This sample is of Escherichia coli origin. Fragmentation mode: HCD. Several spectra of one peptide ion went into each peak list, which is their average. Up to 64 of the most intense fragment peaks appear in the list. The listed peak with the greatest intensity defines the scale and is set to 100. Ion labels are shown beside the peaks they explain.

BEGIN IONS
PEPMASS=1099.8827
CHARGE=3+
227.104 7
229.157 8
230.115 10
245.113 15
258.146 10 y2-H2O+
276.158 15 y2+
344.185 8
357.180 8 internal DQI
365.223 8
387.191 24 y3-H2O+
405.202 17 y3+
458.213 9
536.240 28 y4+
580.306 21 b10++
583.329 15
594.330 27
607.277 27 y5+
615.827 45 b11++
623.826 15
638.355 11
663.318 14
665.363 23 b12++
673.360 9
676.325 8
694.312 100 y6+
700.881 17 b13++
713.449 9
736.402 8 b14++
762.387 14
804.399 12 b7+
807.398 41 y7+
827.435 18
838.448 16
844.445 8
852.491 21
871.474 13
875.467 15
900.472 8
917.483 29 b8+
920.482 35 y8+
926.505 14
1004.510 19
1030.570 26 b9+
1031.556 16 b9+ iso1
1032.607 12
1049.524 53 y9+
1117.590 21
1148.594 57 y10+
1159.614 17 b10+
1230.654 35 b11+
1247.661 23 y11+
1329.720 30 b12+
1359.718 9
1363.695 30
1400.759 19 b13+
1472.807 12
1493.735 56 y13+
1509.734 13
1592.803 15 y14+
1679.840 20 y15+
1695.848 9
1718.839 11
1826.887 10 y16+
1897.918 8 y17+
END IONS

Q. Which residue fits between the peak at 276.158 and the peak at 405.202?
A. Here the gap is 129.044, a match for glutamate (E) with its residue mass of 129.043.

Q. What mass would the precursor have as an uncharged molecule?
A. Take the m/z, subtract 1.00728, multiply what remains by 3, and you get 3296.626 Da.

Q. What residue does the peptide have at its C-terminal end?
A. Lysine, symbol K.

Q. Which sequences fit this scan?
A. MSITKDQIIEAVAAM(+15.99)SVMDVVELISAMEEK (fairly confident); MSITKDQIIEAVAAMSVM(+15.99)DVVELISAMEEK (doubtful)
The peaks do not settle the modification site.

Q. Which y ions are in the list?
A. y2, y3, y4, y5, y6, y7, y8, y9, y10, y11, y13, y14, y15, y16 and y17.

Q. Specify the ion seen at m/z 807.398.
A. It is y7+ at m/z 807.398: the last 7 residues (ISAMEEK), charge 1+.